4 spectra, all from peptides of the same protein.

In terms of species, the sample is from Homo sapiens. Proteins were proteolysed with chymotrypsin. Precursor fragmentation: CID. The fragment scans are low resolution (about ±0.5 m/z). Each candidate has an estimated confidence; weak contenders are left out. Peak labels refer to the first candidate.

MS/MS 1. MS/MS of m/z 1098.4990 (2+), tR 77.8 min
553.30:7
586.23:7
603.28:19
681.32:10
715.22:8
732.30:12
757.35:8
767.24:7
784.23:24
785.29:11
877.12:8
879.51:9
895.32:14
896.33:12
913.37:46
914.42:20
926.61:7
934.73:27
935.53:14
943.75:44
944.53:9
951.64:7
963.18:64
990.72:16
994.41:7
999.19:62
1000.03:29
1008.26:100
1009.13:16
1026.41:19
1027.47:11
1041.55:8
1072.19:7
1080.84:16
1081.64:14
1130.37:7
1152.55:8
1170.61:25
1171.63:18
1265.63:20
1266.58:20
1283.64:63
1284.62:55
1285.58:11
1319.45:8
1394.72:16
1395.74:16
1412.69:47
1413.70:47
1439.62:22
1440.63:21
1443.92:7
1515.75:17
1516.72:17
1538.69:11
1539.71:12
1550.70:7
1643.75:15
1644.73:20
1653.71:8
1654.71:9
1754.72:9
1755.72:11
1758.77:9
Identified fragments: b11 or y10 (1283.64), b12 (1412.69), b12 isotope (1413.70), y7 (913.37), b16 2+ (943.75), b10 (1170.61), y6 (784.23), y11 (1439.62), y11 isotope (1440.63), y7 isotope (914.42), b11-NH3 (1266.58), b11-H2O (1265.63), y8 (1026.41), b10 isotope (1171.63), b13 (1515.75), b13 isotope (1516.72), b12-NH3 (1395.74), b12-H2O (1394.72), b14 (1643.75), y7-H2O or b8-H2O (895.32), y12 isotope (1539.71), y8 isotope (1027.47), y14 isotope (1755.72), y12 (1538.69), y6 isotope (785.29), y5 (681.32), y13 isotope (1654.71), y14 (1754.72), b15 2+ (879.51), b9 (1041.55), y13 (1653.71), b7 (757.35), b10-H2O (1152.55), y6-NH3 (767.24), y4 (553.30)
Assignment: EAQITDVRQEIECQNQEY 0.99

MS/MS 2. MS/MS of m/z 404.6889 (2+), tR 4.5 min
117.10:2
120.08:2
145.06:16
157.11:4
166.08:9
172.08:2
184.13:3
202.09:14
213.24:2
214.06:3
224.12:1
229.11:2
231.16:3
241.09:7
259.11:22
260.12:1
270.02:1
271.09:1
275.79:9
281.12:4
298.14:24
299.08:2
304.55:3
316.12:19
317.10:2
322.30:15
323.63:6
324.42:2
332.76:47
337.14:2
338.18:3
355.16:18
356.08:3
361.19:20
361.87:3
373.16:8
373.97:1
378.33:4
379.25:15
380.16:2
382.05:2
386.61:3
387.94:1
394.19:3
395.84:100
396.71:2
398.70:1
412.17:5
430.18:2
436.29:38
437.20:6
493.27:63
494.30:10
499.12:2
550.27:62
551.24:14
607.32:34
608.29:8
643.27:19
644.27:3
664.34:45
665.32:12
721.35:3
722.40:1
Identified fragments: p-H2O 2+ (395.84), y5 (493.27), y6 (550.27), y8 2+ (332.76), y8 (664.34), y4 (436.29), y7 (607.32), b5-H2O (298.14), b4 (259.11), y3-H2O or y9 2+ (361.19), b5 (316.12), b9 (643.27), b6-H2O (355.16), b2 (145.06), y2 (322.30), y3 (379.25), b3 (202.09), y6 isotope (551.24), y8 isotope (665.32), y5 isotope (494.30), y6 2+ (275.79), y1 (166.08), y7 isotope (608.29), b6 (373.16), b4-H2O (241.09), y4 isotope (437.20), b7-H2O (412.17), y9 (721.35), b9 isotope (644.27), a4 (231.16), b3-H2O (184.13), b6-H2O isotope (356.08), imm. F (120.08), y3 isotope (380.16), b7 (430.18), y9 isotope (722.40), b6 isotope (373.97)
Assignment: SGGGGGGGRF 0.99

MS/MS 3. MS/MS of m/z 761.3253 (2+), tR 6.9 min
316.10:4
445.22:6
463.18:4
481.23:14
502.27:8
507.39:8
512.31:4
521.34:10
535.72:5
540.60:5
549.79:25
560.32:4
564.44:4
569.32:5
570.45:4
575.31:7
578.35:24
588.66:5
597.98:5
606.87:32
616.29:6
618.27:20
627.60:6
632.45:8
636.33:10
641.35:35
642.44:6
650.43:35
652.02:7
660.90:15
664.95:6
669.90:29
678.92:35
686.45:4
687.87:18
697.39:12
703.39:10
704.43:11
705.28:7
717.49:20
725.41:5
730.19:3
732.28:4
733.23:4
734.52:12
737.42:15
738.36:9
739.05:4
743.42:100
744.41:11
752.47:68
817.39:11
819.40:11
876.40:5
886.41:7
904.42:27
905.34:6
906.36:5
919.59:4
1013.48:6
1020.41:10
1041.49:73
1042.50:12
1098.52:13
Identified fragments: b13 (1041.49), p-H2O 2+ (752.47), b17 2+ (650.43), b18 2+ (678.92), b16 2+ (606.87), b12 (904.42), b14 2+ (549.79), b15 2+ (578.35), y7 (618.27), y16 2+ (660.90), y6 (481.23), b14 (1098.52), b13 isotope (1042.50), y17 2+ (704.43), b11 (817.39), y10 (819.40), b9 (703.39), b13 2+ (521.34), y13 (1020.41), y15 2+ (632.45), b6 (502.27), b12-H2O (886.41), b8 (616.29), a13 (1013.48), b12 isotope (905.34), a12 (876.40), y6-H2O (463.18)
Assignment: GGSGSRGGSGGSHGGGSGF 0.99

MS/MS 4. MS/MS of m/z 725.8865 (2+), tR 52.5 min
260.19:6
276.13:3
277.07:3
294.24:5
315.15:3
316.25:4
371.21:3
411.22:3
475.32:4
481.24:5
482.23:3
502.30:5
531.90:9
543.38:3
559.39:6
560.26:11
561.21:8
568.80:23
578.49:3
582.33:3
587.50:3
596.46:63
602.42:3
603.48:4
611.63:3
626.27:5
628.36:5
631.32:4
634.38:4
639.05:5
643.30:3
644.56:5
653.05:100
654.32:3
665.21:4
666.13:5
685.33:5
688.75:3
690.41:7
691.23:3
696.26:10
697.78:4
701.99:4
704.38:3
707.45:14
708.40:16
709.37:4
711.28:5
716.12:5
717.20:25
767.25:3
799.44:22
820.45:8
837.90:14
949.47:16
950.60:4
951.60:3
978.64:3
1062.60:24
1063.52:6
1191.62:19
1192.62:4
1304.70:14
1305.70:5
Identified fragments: b11 2+ (653.05), b10 2+ (596.46), p-H2O 2+ (717.20), b9 (1062.60), b10 (1191.62), b8 (949.47), b11 (1304.70), b6 (707.45), b5-H2O (560.26), b9 2+ (531.90), b7 (820.45), b6-NH3 (690.41), y2 (260.19), b9 isotope (1063.52), b2 (294.24), b11 isotope (1305.70), y4 (502.30), b10 isotope (1192.62), b8 isotope (950.60), y5 (631.32), b6-NH3 isotope (691.23), y3-H2O (371.21), b2-H2O (276.13)
Assignment: RHGVQELEIELQ 0.99

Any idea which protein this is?
Keratin, type I cytoskeletal 9 (KRT9, P35527).

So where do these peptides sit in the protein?
SGGGGGGGRF (38-47), RHGVQELEIELQ (374-385), EAQITDVRQEIECQNQEY (420-437), GGSGSRGGSGGSHGGGSGF (574-592).

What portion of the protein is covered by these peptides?
Coverage: 59 of 623 residues, 9%.